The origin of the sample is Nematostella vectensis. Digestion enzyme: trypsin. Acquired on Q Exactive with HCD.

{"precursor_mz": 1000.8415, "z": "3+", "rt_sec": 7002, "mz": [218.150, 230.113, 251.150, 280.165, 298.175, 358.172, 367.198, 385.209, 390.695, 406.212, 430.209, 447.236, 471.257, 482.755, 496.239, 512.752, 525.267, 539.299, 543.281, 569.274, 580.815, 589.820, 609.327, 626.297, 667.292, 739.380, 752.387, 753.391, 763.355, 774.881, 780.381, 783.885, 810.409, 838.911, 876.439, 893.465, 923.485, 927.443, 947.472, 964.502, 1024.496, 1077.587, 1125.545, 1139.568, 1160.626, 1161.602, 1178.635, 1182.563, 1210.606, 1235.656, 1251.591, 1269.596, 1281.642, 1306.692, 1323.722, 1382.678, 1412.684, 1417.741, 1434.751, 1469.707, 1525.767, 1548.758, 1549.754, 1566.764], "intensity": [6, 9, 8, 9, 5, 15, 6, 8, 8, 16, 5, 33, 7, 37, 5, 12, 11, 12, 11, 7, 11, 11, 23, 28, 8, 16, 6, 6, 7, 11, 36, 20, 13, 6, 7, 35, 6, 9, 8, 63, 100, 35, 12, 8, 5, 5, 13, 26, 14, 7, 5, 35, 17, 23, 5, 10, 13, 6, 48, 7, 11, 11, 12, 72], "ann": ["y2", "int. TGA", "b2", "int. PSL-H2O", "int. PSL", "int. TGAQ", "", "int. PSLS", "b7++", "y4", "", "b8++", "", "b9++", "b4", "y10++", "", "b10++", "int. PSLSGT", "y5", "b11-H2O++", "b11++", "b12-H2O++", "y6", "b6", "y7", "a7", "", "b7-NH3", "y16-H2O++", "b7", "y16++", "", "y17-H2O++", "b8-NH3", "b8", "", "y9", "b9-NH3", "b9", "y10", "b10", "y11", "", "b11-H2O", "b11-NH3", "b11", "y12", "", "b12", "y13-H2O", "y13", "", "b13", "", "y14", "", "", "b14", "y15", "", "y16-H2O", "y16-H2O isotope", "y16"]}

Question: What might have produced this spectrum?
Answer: {"HLMNNGLLALTGAQPSLSGTPGMLGYGMAK": "99%"}
Likely interfering peptide: FNGGVLMAADTLGSYGSLAR/2 at m/z 1000.49, with y7 753.391, y8 810.409, y11 1139.568, y12 1210.606, y13 1281.642, y14 1412.684, y15 1525.767